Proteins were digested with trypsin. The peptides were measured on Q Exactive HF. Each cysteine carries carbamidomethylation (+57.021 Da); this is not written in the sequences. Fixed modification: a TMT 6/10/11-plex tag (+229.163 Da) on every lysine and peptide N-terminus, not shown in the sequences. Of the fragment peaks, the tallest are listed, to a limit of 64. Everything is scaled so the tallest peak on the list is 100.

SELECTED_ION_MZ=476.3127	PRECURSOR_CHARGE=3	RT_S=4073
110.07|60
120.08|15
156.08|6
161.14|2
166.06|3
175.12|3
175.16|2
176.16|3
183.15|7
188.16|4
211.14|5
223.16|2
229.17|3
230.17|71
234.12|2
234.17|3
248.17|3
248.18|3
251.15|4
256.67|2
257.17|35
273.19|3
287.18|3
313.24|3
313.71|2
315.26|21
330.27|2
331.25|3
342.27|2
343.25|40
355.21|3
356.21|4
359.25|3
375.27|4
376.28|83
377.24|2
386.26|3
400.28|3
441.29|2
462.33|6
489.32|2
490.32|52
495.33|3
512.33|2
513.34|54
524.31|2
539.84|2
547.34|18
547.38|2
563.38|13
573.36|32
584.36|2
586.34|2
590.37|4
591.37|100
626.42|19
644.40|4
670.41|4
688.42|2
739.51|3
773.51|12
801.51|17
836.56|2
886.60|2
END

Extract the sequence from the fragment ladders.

The precursor ion (m/z 476.3127, charge 3+) has a neutral mass of 1425.916 Da.

Reading the y ions from the C-terminus, with water plus a proton (19.018) as the start:
y1 376.28: +357.26 = K(+229.16)
y2 513.34: +137.06 = H
y3 626.42: +113.08 = L/I
y4 739.51: +113.09 = L/I
y5 836.56: +97.05 = P
Interval from the last y ion to the full peptide (MH+): 590.36 = residues not identified by this step

b ions read from the N-terminal end; the starting point is a proton (1.007):
b1 343.25: +342.24 = L/I with the terminal +229.16
b2 490.32: +147.07 = F
b3 591.37: +101.05 = T
b4 688.42: +97.05 = P
b5 801.51: +113.09 = L/I
Step from the final b ion to the whole peptide (MH+ - H2O): 607.40 = residues not identified by this step

The peptide in the match is IFTPLLHK, at 1425.911 Da by calculation. The ladders do not distinguish L from I.

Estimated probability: 99%
Identified fragments: y1 376.28, y2 513.34, y2²⁺ 257.17, y3 626.42, y3²⁺ 313.71, y4 739.51, y5 836.56, b1 343.25, b2 490.32, b3 591.37, b4 688.42, b5 801.51, y1-NH3 359.25, y2-H2O 495.33, b3-H2O 573.36, b4-H2O 670.41, a1 315.26, a2 462.33, a3 563.38, a5 773.51, int(PL-CO) 183.15, int(PL) 211.14, int(LH-CO) 223.16, int(LH) 251.15, imm(H) 110.07, imm(F) 120.08, cleaved tag 230.17